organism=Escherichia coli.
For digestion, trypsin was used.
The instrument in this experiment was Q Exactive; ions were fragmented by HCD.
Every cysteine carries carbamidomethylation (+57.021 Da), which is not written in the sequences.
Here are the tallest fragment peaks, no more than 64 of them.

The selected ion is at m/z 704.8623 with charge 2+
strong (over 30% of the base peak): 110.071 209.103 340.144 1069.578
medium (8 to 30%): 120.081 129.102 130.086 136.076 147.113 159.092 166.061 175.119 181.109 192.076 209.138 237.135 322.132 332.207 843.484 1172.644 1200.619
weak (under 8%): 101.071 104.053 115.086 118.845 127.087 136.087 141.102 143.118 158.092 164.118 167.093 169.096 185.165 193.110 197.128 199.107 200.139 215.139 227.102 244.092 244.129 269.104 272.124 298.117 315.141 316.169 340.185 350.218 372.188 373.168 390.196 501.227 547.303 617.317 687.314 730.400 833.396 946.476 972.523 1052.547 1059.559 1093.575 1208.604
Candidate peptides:
- AHMPEILQWQR	0.99
Molecular formula: C63H97N19O16S
Theoretical neutral mass: 1407.7081 Da
Explained intensity: 55%
Cleavages seen: 7 of 10
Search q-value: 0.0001
Protein: Alpha helix protein (yicC, A0A9Q6ZBG3)
Peak annotations:
m/z 101.07: imm Q
m/z 104.05: imm M
m/z 110.07: imm H
m/z 158.09: y1-NH3
m/z 159.09: imm W
m/z 175.12: y1
m/z 181.11: a2
m/z 199.11: int PE-CO
m/z 209.10: b2
m/z 227.10: int PE
m/z 269.10: int HM
m/z 322.13: b3-H2O
m/z 340.14: b3
m/z 340.19: int PEI
m/z 617.32: y4
m/z 730.40: y5
m/z 843.48: y6
m/z 972.52: y7
m/z 1052.55: y8-NH3
m/z 1069.58: y8
m/z 1200.62: y9